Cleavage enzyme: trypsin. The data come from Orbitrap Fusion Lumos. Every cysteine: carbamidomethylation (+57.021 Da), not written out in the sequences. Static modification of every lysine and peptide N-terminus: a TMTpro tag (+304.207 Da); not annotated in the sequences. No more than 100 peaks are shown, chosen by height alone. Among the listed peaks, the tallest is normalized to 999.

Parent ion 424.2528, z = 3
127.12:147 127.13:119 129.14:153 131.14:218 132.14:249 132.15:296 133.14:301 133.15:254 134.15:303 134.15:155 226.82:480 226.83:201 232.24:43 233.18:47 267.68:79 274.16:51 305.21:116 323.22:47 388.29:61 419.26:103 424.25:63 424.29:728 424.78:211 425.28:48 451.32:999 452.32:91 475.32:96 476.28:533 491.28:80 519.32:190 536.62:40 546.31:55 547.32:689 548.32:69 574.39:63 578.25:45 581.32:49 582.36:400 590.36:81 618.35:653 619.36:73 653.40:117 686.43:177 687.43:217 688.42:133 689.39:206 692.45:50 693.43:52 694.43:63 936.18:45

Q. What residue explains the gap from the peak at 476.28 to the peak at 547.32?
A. A gap of 71.04 fits alanine (A), residue mass 71.04.

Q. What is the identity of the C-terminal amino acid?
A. K (lysine).

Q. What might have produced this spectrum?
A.
  NGAAAMK - confident

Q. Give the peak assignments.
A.
mz,ion
127.12,reporter ion
127.13,reporter ion
129.14,reporter ion
131.14,reporter ion
132.14,reporter ion
132.15,reporter ion
133.14,reporter ion
133.15,reporter ion
134.15,reporter ion
134.15,reporter ion
305.21,intact tag
419.26,b1
424.25,parent+++
451.32,y1
452.32,y1 13C
476.28,b2
519.32,a3
547.32,b3
548.32,b3 13C
582.36,y2
590.36,a4
618.35,b4
619.36,b4 13C
653.40,y3
689.39,b5